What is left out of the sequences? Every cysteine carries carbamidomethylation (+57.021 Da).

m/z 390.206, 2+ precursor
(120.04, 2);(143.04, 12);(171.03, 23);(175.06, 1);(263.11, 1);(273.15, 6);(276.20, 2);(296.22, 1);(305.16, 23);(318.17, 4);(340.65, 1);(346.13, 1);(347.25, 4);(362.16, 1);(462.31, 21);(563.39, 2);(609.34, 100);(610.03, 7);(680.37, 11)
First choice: VAFS(+27.99)ATR (90%)
Elemental formula: C34H54N10O11; Explained intensity: 90%; Cleavages seen: 5 of 6; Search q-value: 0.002; Measured neutral mass: 778.397 Da; Residues the ladder does not order: T6-R7
Annotated peaks:
F immonium 120.04
a2 143.04
b2 171.03
y2 276.20
y5^2 305.16
b3 318.17
y3 347.25
y4 462.31
y5 609.34
y6 680.37

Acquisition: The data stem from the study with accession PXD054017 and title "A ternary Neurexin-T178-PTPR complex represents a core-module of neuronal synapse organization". The study's record names Mus musculus and Rattus norvegicus. Sample details: material: brain membrane fraction; treatment: affinity purification with anti-NRX1-3; method: Orbitrap Elite, CID top10. The digesting enzyme was trypsin. Precursors were fragmented using CID. Fragment tolerance: 0.5 m/z.